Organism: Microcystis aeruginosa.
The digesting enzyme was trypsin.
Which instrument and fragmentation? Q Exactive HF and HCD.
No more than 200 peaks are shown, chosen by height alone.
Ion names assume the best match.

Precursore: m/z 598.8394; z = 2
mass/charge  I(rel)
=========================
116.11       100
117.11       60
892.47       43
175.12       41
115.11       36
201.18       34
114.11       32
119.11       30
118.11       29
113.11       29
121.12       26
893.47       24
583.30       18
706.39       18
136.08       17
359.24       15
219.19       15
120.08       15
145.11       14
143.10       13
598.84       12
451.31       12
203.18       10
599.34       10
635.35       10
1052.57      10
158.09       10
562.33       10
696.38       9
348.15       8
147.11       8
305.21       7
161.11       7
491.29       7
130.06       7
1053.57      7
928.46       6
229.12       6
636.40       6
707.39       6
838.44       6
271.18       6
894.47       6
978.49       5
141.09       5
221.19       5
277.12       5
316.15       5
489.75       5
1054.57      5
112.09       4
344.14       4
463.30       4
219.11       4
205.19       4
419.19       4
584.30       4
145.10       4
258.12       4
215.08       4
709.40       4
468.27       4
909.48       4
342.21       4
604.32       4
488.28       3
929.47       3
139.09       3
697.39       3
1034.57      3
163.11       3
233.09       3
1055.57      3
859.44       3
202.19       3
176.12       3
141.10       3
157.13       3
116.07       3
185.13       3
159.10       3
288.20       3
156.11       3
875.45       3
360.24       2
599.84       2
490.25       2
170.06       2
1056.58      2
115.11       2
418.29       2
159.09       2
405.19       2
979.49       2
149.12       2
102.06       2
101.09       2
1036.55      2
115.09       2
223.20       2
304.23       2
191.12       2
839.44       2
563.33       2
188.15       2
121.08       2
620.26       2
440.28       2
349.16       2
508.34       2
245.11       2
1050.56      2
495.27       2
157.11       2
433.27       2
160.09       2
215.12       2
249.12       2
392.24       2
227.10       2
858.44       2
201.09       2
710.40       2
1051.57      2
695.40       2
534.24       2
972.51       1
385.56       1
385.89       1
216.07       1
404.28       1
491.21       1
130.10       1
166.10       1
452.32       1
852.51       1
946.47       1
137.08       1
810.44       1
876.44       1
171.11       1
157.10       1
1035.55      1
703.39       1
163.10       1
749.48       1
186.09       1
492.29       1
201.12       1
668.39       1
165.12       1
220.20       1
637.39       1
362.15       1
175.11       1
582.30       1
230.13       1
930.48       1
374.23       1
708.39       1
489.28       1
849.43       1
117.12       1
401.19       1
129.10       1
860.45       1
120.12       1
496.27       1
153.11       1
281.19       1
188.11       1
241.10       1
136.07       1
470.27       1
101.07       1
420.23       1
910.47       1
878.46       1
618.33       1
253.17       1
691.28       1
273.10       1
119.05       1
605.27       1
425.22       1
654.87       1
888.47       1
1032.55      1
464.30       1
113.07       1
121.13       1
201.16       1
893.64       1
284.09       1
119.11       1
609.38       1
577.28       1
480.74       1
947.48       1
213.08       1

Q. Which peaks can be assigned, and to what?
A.
tag reporter: 116.11
tag reporter: 117.11
y1: 175.12
tag reporter: 115.11
tag reporter: 114.11
tag reporter: 119.11
tag reporter: 118.11
tag reporter: 113.11
tag reporter: 121.12
y6: 706.39
y3: 359.24
precursor^2: 598.84
precursor^2 iso1: 599.34
y5: 635.35
y1-NH3: 158.09
b2: 562.33
AFE internal: 348.15
b1: 491.29
y6 iso1: 707.39
b4: 838.44
y2-NH3: 271.18
R-NH3 immonium: 112.09
a1: 463.30
AFEA internal: 419.19
b3: 709.40
b5: 909.48
y3-NH3: 342.21
y4: 488.28
y1 iso1: 176.12
y2: 288.20
y3 iso1: 360.24
precursor^2 iso2: 599.84
tag reporter: 115.11
W immonium: 159.09
E immonium: 102.06
b4 iso1: 839.44
b2 iso1: 563.33
AFE internal iso1: 349.16
y1-H2O: 157.11
b3 iso1: 710.40
a4: 810.44
b1 iso1: 492.29
y6 iso2: 708.39
y4 iso1: 489.28
tag reporter: 120.12
y4-H2O: 470.27
y5-NH3: 618.33
a1 iso1: 464.30
tag reporter: 119.11

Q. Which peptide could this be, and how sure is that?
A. [iTRAQ8plex]-WAFEALR, probability 99%

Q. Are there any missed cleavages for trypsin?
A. No, none.

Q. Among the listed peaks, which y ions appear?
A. y1, y2, y3, y4, y5 and y6.